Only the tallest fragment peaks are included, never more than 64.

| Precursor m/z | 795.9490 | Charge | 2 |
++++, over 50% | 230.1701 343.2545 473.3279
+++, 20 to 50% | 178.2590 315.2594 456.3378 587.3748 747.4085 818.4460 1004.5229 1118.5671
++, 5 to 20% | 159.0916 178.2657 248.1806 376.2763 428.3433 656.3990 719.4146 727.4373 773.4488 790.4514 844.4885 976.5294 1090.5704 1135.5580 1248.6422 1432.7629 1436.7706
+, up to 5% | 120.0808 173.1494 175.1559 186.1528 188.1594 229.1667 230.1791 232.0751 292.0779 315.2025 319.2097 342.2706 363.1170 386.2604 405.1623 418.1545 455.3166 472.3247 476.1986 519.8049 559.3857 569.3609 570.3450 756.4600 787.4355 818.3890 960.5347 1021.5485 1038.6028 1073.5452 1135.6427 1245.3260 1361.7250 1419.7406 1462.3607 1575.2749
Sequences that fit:
- [TMT6plex]-IIMC[Carbamidomethyl]AWNPK[TMT6plex] | 99%
Modified residues: a TMT 6/10/11-plex tag on the N-terminus, carbamidomethylation on C4 and a TMT 6/10/11-plex tag on K9
Share of listed intensity explained: 81%
Bond coverage: 8 of 8
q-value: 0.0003
Neutral mass: 1589.883 Da
Fragment annotation:
473.3279: y2
230.1701: cleaved tag
343.2545: b1
456.3378: b2
587.3748: b3
818.4460: b5
315.2594: a1
747.4085: b4
1118.5671: b7
1004.5229: b6
376.2763: y1
976.5294: a6
773.4488: y4
719.4146: a4
1135.5580: y7
844.4885: y5
790.4514: a5
428.3433: a2
1090.5704: a7
1248.6422: y8
159.0916: immonium W
570.3450: y3-NH3
405.1623: internal-IMC[Carbamidomethyl]
559.3857: a3
418.1545: internal-C[Carbamidomethyl]AW
787.4355: prec-NH3++
476.1986: internal-IMC[Carbamidomethyl]A
292.0779: internal-MC[Carbamidomethyl]
363.1170: internal-MC[Carbamidomethyl]A
569.3609: y3-H2O
455.3166: y2-H2O
232.0751: internal-C[Carbamidomethyl]A

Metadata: The sample material stems from Cricetulus griseus. Sample details: tmt channels: CHO-K1-IgG cells, CHL-YN-IgG cells, lung tissue (triplicates); fraction: 23. Protease used: trypsin. Measured on Orbitrap Fusion Lumos (HCD).